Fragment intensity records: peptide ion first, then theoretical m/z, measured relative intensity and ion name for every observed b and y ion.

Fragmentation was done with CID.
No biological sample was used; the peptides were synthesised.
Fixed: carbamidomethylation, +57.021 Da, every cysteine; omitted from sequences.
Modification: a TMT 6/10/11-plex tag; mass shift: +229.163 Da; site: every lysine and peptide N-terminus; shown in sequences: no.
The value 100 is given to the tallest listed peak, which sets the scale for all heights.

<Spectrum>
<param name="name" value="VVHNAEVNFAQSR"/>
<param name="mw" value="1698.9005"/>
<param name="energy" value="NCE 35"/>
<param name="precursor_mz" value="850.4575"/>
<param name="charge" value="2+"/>
<MZ>1525.80 1438.76 1371.68 1310.71 1272.61 1239.67 1135.55 1092.60 1021.51 978.56 950.47 879.49 821.43 763.40 750.45 722.36 719.89 686.34 679.41 655.86 636.81 620.34 608.32 565.37 546.80 489.78 461.25 440.25 428.31 411.22 390.21 361.68 329.24 262.15</MZ>
<ab>8 6 68 13 100 10 79 13 48 20 31 45 55 9 26 29 8 9 31 12 14 29 12 37 27 5 6 11 57 1 4 1 54 2</ab>
<ann>"b12" "b11" "y12" "b10" "y11" "b9" "y10" "b8" "y9" "b7" "y8" "b6" "y7" "b12 2+" "b5" "y6" "b11 2+" "y12 2+" "b4" "b10 2+" "y11 2+" "b9 2+" "y5" "b3" "b8 2+" "b7 2+" "y4" "b6 2+" "b2" "y7 2+" "y3" "y6 2+" "b1" "y2"</ann>
</Spectrum>

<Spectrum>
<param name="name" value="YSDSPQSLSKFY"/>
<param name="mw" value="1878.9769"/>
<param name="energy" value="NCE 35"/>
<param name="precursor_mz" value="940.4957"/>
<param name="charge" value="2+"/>
<MZ>1487.76 1400.73 1285.70 1198.67 1194.58 1107.55 1101.61 994.47 973.56 907.44 886.52 849.96 779.38 776.42 773.44 686.41 682.32 595.29 480.27 393.23</MZ>
<ab>11 5 92 27 5 8 2 5 10 7 6 30 1 29 18 7 15 100 6 8</ab>
<ann>"y11" "y10" "y9" "y8" "b9" "b8" "y7" "b7" "y6" "b6" "y5" "b11 2+" "b5" "b10 2+" "y4" "y3" "b4" "b3" "b2" "b1"</ann>
</Spectrum>

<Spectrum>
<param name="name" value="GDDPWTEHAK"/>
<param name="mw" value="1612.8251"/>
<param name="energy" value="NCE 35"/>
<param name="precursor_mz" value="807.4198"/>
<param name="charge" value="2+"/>
<MZ>1238.56 1212.62 1167.53 1097.59 1030.47 1000.54 901.43 814.46 713.41 584.37 549.30 517.25 447.31 402.22 376.28 287.19</MZ>
<ab>3 8 4 97 8 1 1 4 4 14 4 100 9 18 7 1</ab>
<ann>"b9" "y8" "b8" "y7" "b7" "y6" "b6" "y5" "y4" "y3" "y7 2+" "b3" "y2" "b2" "y1" "b1"</ann>
</Spectrum>

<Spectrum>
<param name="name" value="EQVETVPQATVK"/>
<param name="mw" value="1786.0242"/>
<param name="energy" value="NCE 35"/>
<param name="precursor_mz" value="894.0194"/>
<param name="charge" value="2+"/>
<MZ>1428.83 1411.76 1312.69 1300.77 1211.65 1201.70 1140.61 1072.66 971.61 915.50 872.54 816.43 775.49 715.38 714.92 647.43 586.34 576.39 487.27 486.31 475.34 376.28 359.21</MZ>
<ab>4 6 3 5 3 12 4 11 9 44 100 29 2 19 2 6 11 7 11 1 5 13 6</ab>
<ann>"y11" "b11" "b10" "y10" "b9" "y9" "b8" "y8" "y7" "b6" "y6" "b5" "y5" "b4" "y11 2+" "y4" "b3" "y3" "b2" "y7 2+" "y2" "y1" "b1"</ann>
</Spectrum>

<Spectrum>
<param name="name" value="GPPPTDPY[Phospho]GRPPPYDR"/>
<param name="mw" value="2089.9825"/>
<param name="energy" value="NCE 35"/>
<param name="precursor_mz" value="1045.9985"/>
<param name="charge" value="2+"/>
<MZ>1916.88 1347.63 1297.57 1200.52 958.94 957.49 902.91 854.38 794.42 744.37 384.24</MZ>
<ab>7 6 58 16 7 2 10 8 100 9 1</ab>
<ann>"b15" "b10" "y10" "y9" "b15 2+" "y8" "y15 2+" "y14 2+" "b6" "y6" "b2"</ann>
</Spectrum>

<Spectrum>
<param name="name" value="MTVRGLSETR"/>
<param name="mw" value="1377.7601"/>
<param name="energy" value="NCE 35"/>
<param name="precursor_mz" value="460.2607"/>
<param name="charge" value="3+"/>
<MZ>662.35 602.83 561.33 552.31 492.24 487.79 444.27 405.21 387.73 361.21 359.22 276.17 175.12</MZ>
<ab>6 10 3 100 4 6 3 1 3 1 6 42 4</ab>
<ann>"y6" "b9 2+" "b3" "b8 2+" "y4" "b7 2+" "b6 2+" "y3" "b5 2+" "b1" "b4 2+" "y2" "y1"</ann>
</Spectrum>

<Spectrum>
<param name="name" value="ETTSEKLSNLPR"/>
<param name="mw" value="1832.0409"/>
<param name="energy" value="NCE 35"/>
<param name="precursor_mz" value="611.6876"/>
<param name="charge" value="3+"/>
<MZ>1056.67 829.97 781.45 777.38 737.92 724.90 699.41 687.40 667.88 648.34 636.88 624.37 593.36 586.33 567.82 561.31 528.84 499.30 460.26 385.26 359.21 350.21 272.17 175.12</MZ>
<ab>2 53 100 21 65 83 12 27 15 5 8 21 35 19 40 11 48 8 7 5 17 1 10 3</ab>
<ann>"y7" "b11 2+" "b10 2+" "b5" "y11 2+" "b9 2+" "y6" "y10 2+" "b8 2+" "b4" "y9 2+" "b7 2+" "y8 2+" "y5" "b6 2+" "b3" "y7 2+" "y4" "b2" "y3" "b1" "y6 2+" "y2" "y1"</ann>
</Spectrum>

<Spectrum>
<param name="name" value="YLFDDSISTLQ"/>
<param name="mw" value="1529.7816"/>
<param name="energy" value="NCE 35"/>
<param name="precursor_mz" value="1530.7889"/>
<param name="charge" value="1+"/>
<MZ>1384.72 1271.64 1170.59 1083.56 1025.48 970.47 883.44 768.41 653.39 506.32</MZ>
<ab>41 27 33 49 1 43 100 57 12 9</ab>
<ann>"b10" "b9" "b8" "b7" "y9" "b6" "b5" "b4" "b3" "b2"</ann>
</Spectrum>

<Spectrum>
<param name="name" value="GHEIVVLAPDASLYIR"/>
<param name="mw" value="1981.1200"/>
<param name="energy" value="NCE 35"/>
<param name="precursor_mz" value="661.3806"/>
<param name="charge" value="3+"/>
<MZ>1217.69 1118.62 1048.64 1005.54 977.60 934.50 904.51 864.51 848.48 847.97 837.45 779.95 766.44 765.45 722.42 709.90 666.38 651.38 630.86 609.35 573.35 564.35 559.81 553.29 524.82 503.27 489.30 467.75 451.27 432.76 424.25 419.23 383.23 333.69 288.20 277.15</MZ>
<ab>1 6 9 16 2 94 7 5 4 3 2 1 3 7 3 2 2 4 7 2 1 1 2 3 100 7 66 26 3 83 2 5 33 9 1 1</ab>
<ann>"y11" "y10" "b8" "y9" "b7" "y8" "b15 2+" "b6" "y15 2+" "b14 2+" "y7" "y14 2+" "b13 2+" "b5" "y6" "b12 2+" "b4" "y5" "b10 2+" "y11 2+" "b9 2+" "y4" "y10 2+" "b3" "b8 2+" "y9 2+" "b7 2+" "y8 2+" "y3" "b6 2+" "b2" "y7 2+" "b5 2+" "b4 2+" "y2" "b3 2+"</ann>
</Spectrum>

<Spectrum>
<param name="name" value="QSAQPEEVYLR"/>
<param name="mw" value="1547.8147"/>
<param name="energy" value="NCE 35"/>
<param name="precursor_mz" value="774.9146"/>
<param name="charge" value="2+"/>
<MZ>1374.71 1261.63 1191.60 1104.57 1098.56 1033.53 999.49 905.47 870.45 808.42 741.41 679.38 644.36 550.33 517.27 516.30 451.27 445.26 358.23</MZ>
<ab>17 15 59 24 29 16 46 87 27 3 4 35 100 47 2 21 5 16 25</ab>
<ann>"b10" "b9" "y10" "y9" "b8" "y8" "b7" "y7" "b6" "y6" "b5" "y5" "b4" "y4" "y8 2+" "b3" "y3" "b2" "b1"</ann>
</Spectrum>